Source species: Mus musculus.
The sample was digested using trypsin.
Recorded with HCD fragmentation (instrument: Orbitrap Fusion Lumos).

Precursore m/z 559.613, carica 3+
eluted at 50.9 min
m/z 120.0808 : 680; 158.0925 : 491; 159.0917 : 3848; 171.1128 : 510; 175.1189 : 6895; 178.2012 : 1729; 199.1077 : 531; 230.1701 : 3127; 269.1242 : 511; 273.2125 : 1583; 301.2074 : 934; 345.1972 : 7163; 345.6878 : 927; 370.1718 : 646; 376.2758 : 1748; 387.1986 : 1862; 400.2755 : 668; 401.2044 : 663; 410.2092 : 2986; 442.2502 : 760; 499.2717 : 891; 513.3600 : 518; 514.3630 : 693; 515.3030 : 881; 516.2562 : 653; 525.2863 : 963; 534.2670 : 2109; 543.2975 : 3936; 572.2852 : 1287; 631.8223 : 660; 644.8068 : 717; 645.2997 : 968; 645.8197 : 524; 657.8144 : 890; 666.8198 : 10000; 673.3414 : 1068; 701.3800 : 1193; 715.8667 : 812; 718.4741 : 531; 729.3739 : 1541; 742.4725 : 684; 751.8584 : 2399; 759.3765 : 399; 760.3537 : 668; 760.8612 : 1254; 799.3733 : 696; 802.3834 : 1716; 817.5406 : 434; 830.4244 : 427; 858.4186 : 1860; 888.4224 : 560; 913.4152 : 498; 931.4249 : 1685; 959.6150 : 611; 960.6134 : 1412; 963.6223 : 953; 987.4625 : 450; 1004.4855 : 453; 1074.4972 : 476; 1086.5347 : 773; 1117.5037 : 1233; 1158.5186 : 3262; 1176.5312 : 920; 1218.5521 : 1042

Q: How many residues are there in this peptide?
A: Length: 11 residues.

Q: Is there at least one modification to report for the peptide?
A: Yes, specifically a TMT 6/10/11-plex tag on the N-terminus.

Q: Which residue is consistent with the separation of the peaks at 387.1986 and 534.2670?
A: A gap of 147.0684 fits phenylalanine (F), residue mass 147.0684.

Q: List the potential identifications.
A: (tmt)-DPTWEERFPDR
Est. probability: 99%

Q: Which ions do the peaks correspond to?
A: y1 at 175.1189, y3 at 387.1986, y4 at 534.2670, y5^2 at 345.6878, y6^2 at 410.2092, y10^2 at 666.8198, b1 at 345.1972, b2 at 442.2502, b3 at 543.2975, b4 at 729.3739, b5 at 858.4186, b6 at 987.4625, b7^2 at 572.2852, b8^2 at 645.8197, b10^2 at 751.8584, y1-NH3 at 158.0925, y3-NH3 at 370.1718, y4-H2O at 516.2562, y5-NH3 at 673.3414, y6-NH3 at 802.3834, y6-H2O^2 at 401.2044, y7-NH3 at 931.4249, y8-NH3 at 1117.5037, y9-NH3 at 1218.5521, y10-H2O^2 at 657.8144, b3-H2O at 525.2863, a3 at 515.3030, a4 at 701.3800, a5 at 830.4244, int PT-CO at 171.1128, int PT at 199.1077, int PTWEER at 799.3733, immonium F at 120.0808, immonium W at 159.0917, whole tag at 230.1701

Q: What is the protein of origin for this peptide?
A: All-trans-retinol 13,14-reductase (Retsat, Q64FW2), residues 446 to 456.

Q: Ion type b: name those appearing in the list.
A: b1, b2, b3, b4, b5, b6, b7, b8 and b10.

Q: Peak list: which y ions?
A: y1, y3, y4, y5, y6 and y10.